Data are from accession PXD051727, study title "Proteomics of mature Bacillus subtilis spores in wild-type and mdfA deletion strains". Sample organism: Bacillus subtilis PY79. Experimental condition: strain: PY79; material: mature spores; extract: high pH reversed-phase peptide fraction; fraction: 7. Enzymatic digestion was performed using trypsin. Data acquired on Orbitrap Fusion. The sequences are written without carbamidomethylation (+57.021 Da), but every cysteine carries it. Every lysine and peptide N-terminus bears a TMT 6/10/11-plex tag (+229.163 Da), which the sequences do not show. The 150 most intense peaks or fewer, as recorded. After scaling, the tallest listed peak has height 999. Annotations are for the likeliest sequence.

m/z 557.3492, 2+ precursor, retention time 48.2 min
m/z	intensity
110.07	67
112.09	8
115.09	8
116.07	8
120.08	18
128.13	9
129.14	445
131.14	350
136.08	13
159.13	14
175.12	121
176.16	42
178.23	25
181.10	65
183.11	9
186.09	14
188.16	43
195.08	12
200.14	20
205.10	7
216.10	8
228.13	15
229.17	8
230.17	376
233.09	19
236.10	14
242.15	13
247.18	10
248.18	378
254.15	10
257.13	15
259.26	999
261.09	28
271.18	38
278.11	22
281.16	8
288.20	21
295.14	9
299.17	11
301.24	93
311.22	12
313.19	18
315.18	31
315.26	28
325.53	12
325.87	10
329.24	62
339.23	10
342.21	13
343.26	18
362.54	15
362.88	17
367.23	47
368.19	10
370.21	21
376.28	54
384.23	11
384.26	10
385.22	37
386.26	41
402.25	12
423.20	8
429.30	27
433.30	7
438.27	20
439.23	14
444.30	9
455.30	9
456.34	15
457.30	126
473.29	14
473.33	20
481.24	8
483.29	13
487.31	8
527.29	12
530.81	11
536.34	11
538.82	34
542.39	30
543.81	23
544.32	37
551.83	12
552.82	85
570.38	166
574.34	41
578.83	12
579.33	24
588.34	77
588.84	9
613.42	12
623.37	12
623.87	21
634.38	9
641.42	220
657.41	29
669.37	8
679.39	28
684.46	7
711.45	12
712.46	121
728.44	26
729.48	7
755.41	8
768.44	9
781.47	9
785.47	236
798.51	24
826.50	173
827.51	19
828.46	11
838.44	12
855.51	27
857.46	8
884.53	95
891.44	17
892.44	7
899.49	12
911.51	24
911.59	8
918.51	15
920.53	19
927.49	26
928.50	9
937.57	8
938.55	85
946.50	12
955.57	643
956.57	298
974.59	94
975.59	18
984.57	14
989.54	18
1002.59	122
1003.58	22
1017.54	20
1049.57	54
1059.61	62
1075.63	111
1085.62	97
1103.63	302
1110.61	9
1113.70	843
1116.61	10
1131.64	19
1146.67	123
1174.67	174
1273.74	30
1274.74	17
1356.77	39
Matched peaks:
mz,ion
175.12,y1 +R
288.20,y2 +I
402.25,y3 +N
473.29,y4 +A
544.32,y5 +A
657.41,y6 +I
728.44,y7 +A
785.47,y8 +G
329.24,b1 +V
386.26,b2 +G
457.30,b3 +A
570.38,b4 +I
641.42,b5 +A
712.46,b6 +A
826.50,b7 +N
271.18,y2-NH3
385.22,y3-NH3
527.29,y5-NH3
768.44,y8-NH3
301.24,a1
429.30,a3
542.39,a4
613.42,a5
684.46,a6
798.51,a7
1113.70,precursor
242.15,int. GAI
257.13,int. AAN
299.17,int. ANI
313.19,int. GAIA
370.21,int. IAAN
112.09,immonium R-NH3
230.17,intact tag
128.13,reporter
129.14,reporter
131.14,reporter
Possible identities:
#1 VGAIAANIR [0.99]
Mods: only the fixed ones | Elemental formula: C46[13C]4H89N14[15N]O13 | Error: -2.7 ppm | Bonds covered: 8 of 8 | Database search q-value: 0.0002 | Source protein: Large ribosomal subunit protein uL6 (rplF, P46898) | Location: 142-150 | Taxon: Bacillus subtilis